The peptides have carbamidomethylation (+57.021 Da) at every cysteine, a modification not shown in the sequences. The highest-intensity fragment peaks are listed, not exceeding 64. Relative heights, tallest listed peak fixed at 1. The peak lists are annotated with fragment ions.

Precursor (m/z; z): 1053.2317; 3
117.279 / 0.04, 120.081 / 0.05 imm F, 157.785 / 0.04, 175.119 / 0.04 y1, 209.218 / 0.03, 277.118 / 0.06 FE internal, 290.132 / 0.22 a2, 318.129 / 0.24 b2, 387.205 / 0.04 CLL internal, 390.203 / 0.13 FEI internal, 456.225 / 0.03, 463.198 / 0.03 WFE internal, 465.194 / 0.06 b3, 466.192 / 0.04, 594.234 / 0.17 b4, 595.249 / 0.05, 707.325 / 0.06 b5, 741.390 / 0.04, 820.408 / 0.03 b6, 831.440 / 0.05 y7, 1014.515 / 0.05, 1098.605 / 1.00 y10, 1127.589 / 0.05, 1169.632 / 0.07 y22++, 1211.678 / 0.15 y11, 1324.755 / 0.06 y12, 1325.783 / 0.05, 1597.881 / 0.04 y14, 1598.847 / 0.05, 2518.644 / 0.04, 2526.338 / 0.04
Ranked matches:
  MWFEILPGLSVMGVCLLIPGLATAYIHR [very likely, 90%]
Molecular formula: C148H233N35O35S3; Monoisotopic mass: 3156.6690 Da; Matched intensity: 82%; Cleavages seen: 11 of 27; Protein: NADH dehydrogenase [ubiquinone] 1 alpha subcomplex subunit 1 (NDUFA1, O15239); Residues: 1-28; Organism: Homo sapiens; Measured neutral mass: 3156.673 Da

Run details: Taxonomy: Homo sapiens. Sample details: run type: fraction series; material: kidney cortex biopsy, pooled; fraction: gel slice 24. Peptides were produced with trypsin as the protease. Instrument = Q Exactive HF.